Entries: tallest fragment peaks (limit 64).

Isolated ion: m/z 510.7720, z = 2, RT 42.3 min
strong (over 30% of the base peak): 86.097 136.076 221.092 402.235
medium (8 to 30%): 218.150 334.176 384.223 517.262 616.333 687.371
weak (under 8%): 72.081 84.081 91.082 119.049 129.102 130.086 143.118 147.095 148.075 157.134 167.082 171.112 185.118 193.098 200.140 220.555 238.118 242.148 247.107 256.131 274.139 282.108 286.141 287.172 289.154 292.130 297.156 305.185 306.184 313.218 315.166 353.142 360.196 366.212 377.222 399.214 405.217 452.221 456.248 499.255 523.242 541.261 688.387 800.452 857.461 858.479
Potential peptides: {"YGLAVDPSAK": "99%"}
Mods: none; Elemental formula: C46H73N11O15; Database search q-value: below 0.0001; From protein: Sugar ABC transporter, ATP-binding protein (SP_0846, A0A0H2UPF8); Organism: Streptococcus pneumoniae
Assignments: 72.081 -> Imm-V, 84.081 -> Imm-K-NH3, 86.097 -> Imm-L/I, 129.102 -> y_1-H2O, 130.086 -> y_1-NH3, 136.076 -> Imm-Y, 143.118 -> internal GL-CO, 171.112 -> internal GL, 193.098 -> a_2, 200.140 -> y_2-H2O, 218.150 -> y_2, 221.092 -> b_2, 238.118 -> internal PSA-H2O, 242.148 -> internal GLA, 256.131 -> internal PSA, 286.141 -> internal AVD, 287.172 -> y_3-H2O, 305.185 -> y_3, 306.184 -> a_3, 334.176 -> b_3, 384.223 -> y_4-H2O, 402.235 -> y_4, 405.217 -> b_4, 499.255 -> y_5-H2O, 517.262 -> y_5, 616.333 -> y_6, 687.371 -> y_7, 800.452 -> y_8, 857.461 -> y_9

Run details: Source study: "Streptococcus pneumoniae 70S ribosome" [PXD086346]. The biological source of the sample is Streptococcus pneumoniae TIGR4. Sample details: strain: TIGR4; material: purified 70S ribosome; genotype: wild type; extract: in-gel trypsin digest, three gel slices. The peptides result from digestion with trypsin. MS used: Q Exactive HF.